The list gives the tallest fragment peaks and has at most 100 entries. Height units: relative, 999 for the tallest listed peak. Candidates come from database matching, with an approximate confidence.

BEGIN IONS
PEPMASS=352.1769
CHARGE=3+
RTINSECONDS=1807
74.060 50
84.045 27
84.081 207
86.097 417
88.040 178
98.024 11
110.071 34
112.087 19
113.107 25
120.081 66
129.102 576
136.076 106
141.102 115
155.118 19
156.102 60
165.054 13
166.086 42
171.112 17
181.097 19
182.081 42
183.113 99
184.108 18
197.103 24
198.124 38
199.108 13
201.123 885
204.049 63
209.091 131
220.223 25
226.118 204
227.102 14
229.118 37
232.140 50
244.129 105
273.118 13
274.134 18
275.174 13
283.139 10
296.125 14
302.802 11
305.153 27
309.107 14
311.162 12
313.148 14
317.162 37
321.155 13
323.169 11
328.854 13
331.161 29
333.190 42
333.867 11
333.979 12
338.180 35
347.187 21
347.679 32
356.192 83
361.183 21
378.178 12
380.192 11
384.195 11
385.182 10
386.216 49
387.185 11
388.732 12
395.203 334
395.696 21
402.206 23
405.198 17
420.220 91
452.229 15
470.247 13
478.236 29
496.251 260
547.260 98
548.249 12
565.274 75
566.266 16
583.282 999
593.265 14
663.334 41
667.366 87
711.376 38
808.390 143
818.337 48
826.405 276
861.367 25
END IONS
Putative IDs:
1. DLDKSTGRY [99%]
Formula: C44H71N13O17
Calculated monoisotopic mass: 1053.5091 Da
Mass error: -0.2 ppm
Source protein: Disheveled-associated activator of morphogenesis 1 (DAAM1, Q9Y4D1)
Location: 263-271
Observed mass: 1053.509 Da
Residues the ladder does not order: none
Labelled peaks: y5 (583.28), a2 (201.12), immonium L/I (86.10), y3 (395.20), y7 (826.41), y4 (496.25), immonium K-NH3 (84.08), a1 (88.04), y7-H2O (808.39), immonium Y (136.08), internal DK (244.13), y6²⁺ (356.19), y5-H2O (565.27), immonium T (74.06), y1 (182.08), y6 (711.38), b2 (229.12), y2 (338.18), y6-NH3²⁺ (347.68), y4-H2O (478.24), internal DKS (331.16), internal STGR (402.21), y6-H2O²⁺ (347.19), immonium R-NH3 (112.09), internal DKS-H2O (313.15), y2-NH3 (321.16), y8²⁺ (470.25), y3-NH3 (378.18), y5-H2O²⁺ (283.14)

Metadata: Organism: Homo sapiens. The sample: extract: MHC class I immunoprecipitated peptides. A protease was not used on the sample before the peptides were measured. Recorded on orbitrap.